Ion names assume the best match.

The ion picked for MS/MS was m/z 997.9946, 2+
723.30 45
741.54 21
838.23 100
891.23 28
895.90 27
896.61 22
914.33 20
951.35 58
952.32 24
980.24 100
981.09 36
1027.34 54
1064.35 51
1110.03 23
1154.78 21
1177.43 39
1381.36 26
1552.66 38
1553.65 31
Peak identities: {"723.30": "y6", "838.23": "y7", "895.90": "y17-H2O 2+", "914.33": "b10-NH3", "951.35": "y8", "952.32": "y8 M+1", "1027.34": "b11-NH3", "1064.35": "y9", "1177.43": "y10", "1381.36": "y12", "1552.66": "y14", "1553.65": "y14 M+1"}
Top candidate: EGNAAGNGFLLLDSEFNVK - probable, 90%
Modifications: none
Formula: C88H135N23O30
Precursor mass error: +0.1 ppm
Explained intensity: 67%
Cleavages seen: 7 of 18
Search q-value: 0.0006
Neutral mass: 1993.975 Da

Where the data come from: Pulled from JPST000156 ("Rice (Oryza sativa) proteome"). This one is from Oryza sativa. Sample details: material: undifferentiated cultured cells; extract: tryptic digest. The digestion used trypsin. The spectra were recorded on LTQ Orbitrap. MS2 resolution: low (0.5 m/z tolerance).